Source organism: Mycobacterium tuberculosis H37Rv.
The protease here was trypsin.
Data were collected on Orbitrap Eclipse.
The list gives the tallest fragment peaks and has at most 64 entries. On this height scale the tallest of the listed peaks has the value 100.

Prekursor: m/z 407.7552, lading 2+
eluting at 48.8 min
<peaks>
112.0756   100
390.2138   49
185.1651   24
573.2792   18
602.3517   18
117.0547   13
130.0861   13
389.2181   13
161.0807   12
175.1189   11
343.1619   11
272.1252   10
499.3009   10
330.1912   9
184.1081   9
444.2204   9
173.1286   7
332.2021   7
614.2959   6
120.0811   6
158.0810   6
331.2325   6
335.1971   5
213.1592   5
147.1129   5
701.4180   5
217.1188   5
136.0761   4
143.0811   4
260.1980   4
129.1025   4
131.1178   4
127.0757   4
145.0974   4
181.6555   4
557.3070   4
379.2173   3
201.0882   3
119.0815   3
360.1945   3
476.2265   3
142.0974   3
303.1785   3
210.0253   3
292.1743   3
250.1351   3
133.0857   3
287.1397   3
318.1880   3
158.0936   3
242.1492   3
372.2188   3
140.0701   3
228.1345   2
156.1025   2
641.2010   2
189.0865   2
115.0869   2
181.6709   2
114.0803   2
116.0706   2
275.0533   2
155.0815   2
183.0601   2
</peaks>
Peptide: LVAAEALK, 0.98
Formula: C37H67N9O11
Monoisotopic mass: 813.4960 Da
Precursor mass error: -0.2 ppm
Matched intensity: 17%
Cleavages seen: 5 of 7
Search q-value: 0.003
Observed mass: 813.496 Da
Residues whose order the peaks leave open: A3-E5
Fragment assignments: {"a2": 185.1651, "y6": 602.3517, "y1-NH3": 130.0861, "y3": 331.2325, "b2": 213.1592, "y1": 147.1129, "y7": 701.4180, "y2": 260.1980, "y1-H2O": 129.1025}